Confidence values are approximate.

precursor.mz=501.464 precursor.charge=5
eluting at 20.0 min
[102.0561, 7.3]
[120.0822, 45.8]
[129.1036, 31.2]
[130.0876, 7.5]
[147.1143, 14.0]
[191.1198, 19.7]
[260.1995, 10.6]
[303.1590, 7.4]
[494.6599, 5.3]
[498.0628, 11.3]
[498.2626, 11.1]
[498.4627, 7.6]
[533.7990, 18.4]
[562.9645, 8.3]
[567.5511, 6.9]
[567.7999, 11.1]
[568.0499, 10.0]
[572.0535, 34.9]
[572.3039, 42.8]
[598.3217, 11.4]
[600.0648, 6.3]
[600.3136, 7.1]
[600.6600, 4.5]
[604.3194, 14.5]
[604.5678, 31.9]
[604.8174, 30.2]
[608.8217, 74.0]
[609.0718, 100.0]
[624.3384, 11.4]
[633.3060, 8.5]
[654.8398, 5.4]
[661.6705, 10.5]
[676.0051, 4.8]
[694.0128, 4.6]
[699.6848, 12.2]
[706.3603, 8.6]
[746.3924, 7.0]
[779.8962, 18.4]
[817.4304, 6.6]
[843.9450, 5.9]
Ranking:
1) AFREEAIKFSEEQRFNNFLK (99%)
Modified residues: none
Organism: Homo sapiens
Order not fixed by the main ion series: A1-E5, S10-E11, Q13-N16
Explained peaks: 102.0561 [E immonium] | 120.0822 [F immonium] | 129.1036 [y(1)-H2O] | 130.0876 [y(1)-NH3] | 147.1143 [y(1)] | 191.1198 [a(2)] | 260.1995 [y(2)] | 498.0628 [p-NH3^5] | 498.2626 [p-NH3^5 iso1] | 498.4627 [p-NH3^5 iso2] | 533.7990 [y(8)++] | 562.9645 [y(13)+++] | 598.3217 [y(9)++] | 600.6600 [y(14)+++] | 624.3384 [y(15)+++] | 633.3060 [b(5)] | 654.8398 [b(11)++] | 661.6705 [b(16)+++] | 699.6848 [b(17)+++] | 706.3603 [y(11)++] | 779.8962 [y(12)++] | 817.4304 [b(7)] | 843.9450 [y(13)++]

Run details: The biological material was derived from Homo sapiens. Sample details: clinical group: histologically normal; time: fetal; material: ovary; extract: basic reversed-phase peptide fractionation; method: basic reversed-phase fractionation, LTQ Orbitrap Velos; fraction: 18. Protease for the digest: trypsin. Fragmentation used: HCD.